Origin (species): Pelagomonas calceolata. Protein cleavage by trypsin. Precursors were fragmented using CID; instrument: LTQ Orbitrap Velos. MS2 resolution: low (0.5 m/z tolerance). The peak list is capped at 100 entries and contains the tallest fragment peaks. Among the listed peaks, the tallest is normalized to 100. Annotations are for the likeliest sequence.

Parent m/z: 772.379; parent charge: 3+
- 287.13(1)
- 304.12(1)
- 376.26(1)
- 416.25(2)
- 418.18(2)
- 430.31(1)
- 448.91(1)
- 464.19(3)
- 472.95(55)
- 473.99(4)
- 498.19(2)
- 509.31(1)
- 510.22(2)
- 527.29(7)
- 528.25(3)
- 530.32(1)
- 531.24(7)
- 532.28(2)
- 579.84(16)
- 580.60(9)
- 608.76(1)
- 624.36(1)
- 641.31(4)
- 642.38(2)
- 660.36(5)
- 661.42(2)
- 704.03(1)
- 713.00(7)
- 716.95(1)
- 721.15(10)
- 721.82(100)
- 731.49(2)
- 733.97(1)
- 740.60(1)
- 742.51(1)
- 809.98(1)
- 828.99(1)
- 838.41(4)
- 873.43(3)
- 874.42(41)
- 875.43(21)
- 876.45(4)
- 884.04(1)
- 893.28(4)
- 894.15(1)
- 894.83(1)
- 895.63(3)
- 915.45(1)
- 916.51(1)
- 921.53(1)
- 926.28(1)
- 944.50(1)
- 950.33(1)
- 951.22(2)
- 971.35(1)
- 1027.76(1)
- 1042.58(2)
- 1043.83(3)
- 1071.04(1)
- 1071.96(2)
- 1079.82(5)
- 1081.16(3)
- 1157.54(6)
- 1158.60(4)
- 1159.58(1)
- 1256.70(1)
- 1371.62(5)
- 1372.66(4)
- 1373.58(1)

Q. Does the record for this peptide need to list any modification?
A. Yes. On the peptide: a TMT 6/10/11-plex tag on the N-terminus.

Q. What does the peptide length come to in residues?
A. It has 18 residues.

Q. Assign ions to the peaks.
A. y5 = 527.29, y6 +N = 641.31, y8^2 +FR = 472.95, y10^2 +VD = 579.84, y13^2 +PAD = 721.82, b2 +(+229.16)-WD = 531.24, b3 +E = 660.36, b5 +VD = 874.42, b8 +PAD = 1157.54, b10 +VD = 1371.62, y5 M+1 = 528.25, b2 M+1 = 532.28, y6 M+1 = 642.38, b3 M+1 = 661.42, b5 M+1 = 875.43, b10 M+1 = 1372.66

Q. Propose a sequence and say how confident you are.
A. (+229.16)-WDEVDPADVDFRNPPASR (99%)

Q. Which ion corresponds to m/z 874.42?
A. At m/z 874.42 the ion is b5, which denotes the first 5 residues (WDEVD), charge 1+.

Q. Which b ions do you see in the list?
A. b2, b3, b5, b8 and b10.